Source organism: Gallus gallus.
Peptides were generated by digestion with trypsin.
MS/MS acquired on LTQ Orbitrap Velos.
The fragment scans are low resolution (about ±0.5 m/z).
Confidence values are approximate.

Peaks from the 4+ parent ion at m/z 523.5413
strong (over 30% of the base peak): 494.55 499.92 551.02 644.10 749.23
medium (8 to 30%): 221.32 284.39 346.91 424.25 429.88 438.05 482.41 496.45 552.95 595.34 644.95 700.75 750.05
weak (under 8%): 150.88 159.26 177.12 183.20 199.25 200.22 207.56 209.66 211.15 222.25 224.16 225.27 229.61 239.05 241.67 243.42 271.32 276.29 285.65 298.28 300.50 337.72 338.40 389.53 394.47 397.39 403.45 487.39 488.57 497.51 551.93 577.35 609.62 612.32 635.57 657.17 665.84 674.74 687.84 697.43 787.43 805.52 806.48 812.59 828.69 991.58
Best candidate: C(cam)PHSIPLWLLLSRLEEK - 99%
Mods: carbamidomethylation on C1
Error: +0.7 ppm
Share of listed intensity explained: 67%
Backbone bonds with an ion: 9 of 16
From protein: Pre-mRNA-processing factor 6 (PRPF6, A0A8V0ZIL6)
Position in protein: 797-813
Species: Gallus gallus
Order not shown by the fragments: C1-S4, S12-E15, E16-K17
Matched peaks: 241.67 (b4++); 276.29 (y2); 298.28 (b5++); 346.91 (b6++); 429.88 (y10+++); 438.05 (y7++); 482.41 (b4); 494.55 (y8++); 496.45 (b8++); 499.92 (y12+++); 551.02 (y9++); 552.95 (b9++); 577.35 (b5-H2O); 595.34 (b5); 609.62 (b10++); 644.10 (y10++); 665.84 (b11++); 700.75 (y11++ or b12-H2O++); 749.23 (y12++)